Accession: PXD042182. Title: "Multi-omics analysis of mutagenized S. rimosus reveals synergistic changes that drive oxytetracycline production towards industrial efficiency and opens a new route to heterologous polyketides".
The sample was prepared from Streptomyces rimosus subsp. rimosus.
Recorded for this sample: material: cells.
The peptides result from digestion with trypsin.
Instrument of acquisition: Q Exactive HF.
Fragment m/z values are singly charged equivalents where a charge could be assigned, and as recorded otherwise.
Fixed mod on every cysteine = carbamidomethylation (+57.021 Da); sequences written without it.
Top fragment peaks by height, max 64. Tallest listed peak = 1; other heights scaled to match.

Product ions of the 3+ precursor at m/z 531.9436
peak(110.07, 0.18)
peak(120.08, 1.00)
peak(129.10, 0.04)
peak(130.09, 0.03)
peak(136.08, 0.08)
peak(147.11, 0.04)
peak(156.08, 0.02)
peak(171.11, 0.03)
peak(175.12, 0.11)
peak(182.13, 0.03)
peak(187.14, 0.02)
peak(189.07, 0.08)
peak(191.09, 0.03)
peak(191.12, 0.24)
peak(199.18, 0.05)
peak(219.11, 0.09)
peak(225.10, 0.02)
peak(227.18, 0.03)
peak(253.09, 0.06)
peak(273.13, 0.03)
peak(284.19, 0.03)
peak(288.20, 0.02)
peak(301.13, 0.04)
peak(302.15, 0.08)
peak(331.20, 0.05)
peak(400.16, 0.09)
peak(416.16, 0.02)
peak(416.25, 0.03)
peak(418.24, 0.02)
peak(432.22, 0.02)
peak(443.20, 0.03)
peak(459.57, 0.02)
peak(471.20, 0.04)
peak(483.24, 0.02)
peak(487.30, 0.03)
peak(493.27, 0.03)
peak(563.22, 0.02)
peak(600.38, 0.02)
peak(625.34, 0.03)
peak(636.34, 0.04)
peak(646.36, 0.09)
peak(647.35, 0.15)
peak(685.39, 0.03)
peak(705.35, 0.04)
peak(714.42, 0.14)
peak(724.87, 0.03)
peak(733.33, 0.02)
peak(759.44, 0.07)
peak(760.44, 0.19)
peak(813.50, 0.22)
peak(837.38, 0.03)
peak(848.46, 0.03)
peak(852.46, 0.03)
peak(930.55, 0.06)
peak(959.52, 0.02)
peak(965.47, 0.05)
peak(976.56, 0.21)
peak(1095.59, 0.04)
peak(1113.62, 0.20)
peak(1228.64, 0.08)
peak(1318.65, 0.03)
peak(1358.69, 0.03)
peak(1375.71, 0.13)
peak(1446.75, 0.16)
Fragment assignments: 147.11 (y1 +K), 331.20 (y3 +PS), 487.30 (y4 +R), 600.38 (y5 +L), 714.42 (y6 +N), 813.50 (y7 +V), 976.56 (y8 +Y), 1113.62 (y9 +H), 1228.64 (y10 +D), 1375.71 (y11 +F), 1446.75 (y12 +A), 219.11 (b2 +FA), 129.10 (y1-H2O), 130.09 (y1-NH3), 1358.69 (y11-NH3), 191.12 (a2), 225.10 (int. DH-CO), 253.09 (int. DH), 273.13 (int. HY-CO), 301.13 (int. HY), 400.16 (int. FDH), 416.16 (int. DHY), 471.20 (int. AFDH), 563.22 (int. FDHY), 110.07 (immonium H), 120.08 (immonium F), 136.08 (immonium Y)
First choice: FAFDHYVNLRPSK (very strong)
Molecular formula: C75H108N20O19
Matched intensity: 66%
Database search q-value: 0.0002
Protein match: 3-isopropylmalate dehydrogenase (leuB, A0ABY3Z2S9)
Protein's organism: Streptomyces rimosus
Order taken from the database: P11-S12